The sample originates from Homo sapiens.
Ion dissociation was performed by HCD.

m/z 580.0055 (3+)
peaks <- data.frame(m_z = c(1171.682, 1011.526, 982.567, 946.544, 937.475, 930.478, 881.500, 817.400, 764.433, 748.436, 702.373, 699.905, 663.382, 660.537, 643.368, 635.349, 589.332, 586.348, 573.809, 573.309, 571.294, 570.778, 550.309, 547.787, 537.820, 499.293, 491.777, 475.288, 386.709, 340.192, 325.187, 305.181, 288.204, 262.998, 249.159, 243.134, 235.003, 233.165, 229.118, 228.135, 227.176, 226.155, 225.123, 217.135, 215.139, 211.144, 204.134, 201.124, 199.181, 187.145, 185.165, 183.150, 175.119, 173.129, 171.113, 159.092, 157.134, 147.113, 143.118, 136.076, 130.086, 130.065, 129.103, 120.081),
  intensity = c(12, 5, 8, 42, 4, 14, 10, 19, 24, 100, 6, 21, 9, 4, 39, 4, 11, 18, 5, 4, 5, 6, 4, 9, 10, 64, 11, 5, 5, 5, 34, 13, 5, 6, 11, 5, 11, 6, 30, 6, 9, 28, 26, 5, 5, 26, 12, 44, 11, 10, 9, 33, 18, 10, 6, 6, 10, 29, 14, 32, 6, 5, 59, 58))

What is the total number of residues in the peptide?
16 residues in total.

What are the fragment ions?
y1 +K 147.113; y2 +G 204.134; y3 +T 305.181; y5 +GL 475.288; y6 +N 589.332; y9 +PFL 946.544; y10^2 +K 537.820; y11 +P 1171.682; y11^2 586.348; y12^2 +N 643.368; y13^2 +L 699.905; y14^2 +P 748.436; y14^3 499.293; b2 +[Acetyl]-SL 243.134; b3 +P 340.192; y1-18 129.103; y1-17 130.086; y4-17^2 201.124; b2-18 225.123; a2 215.139; GL-28 internal 143.118; GL internal 171.113; LP-28 internal 183.150; LP internal 211.144; PK internal 226.155; LN internal 228.135; PLN internal 325.187; imm F 120.081

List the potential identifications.
[Acetyl]-SLPLNPKPFLNGLTGK (almost certain, 99%)